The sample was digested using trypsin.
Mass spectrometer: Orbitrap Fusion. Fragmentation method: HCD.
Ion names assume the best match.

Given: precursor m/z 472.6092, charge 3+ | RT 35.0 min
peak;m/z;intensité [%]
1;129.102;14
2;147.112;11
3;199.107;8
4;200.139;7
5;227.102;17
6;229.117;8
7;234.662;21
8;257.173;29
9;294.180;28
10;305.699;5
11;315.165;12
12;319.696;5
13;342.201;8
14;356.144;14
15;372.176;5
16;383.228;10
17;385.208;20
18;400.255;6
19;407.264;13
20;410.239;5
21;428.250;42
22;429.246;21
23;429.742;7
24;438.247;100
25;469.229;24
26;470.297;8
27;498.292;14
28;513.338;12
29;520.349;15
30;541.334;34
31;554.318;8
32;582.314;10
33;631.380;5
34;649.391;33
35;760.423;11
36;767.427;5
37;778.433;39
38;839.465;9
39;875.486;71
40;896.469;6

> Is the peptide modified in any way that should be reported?
None.

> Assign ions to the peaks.
147.112 (y1); 294.180 (y2); 407.264 (y3); 520.349 (y4); 649.391 (y5); 778.433 (y6); 875.486 (y7); 438.247 (y7++); 200.139 (b2); 315.165 (b3); 428.250 (b4); 541.334 (b5); 319.696 (b6++); 767.427 (b7); 896.469 (b8); 129.102 (y1-H2O); 631.380 (y5-H2O); 760.423 (y6-H2O); 410.239 (b4-H2O); 400.255 (a4); 513.338 (a5); 199.107 (int. PE-CO); 227.102 (int. PE); 229.117 (int. DL); 342.201 (int. DLL); 356.144 (int. PEE); 372.176 (int. EEL); 469.229 (int. LPEE); 470.297 (int. KDLL); 582.314 (int. PEELI)

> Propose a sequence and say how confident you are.
AKDLLPEELIFK
Probability: 99%
Could also be: none in contention

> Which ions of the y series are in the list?
y1, y2, y3, y4, y5, y6 and y7.

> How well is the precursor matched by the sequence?
Error -1.0 ppm vs. calculated m/z 472.6097.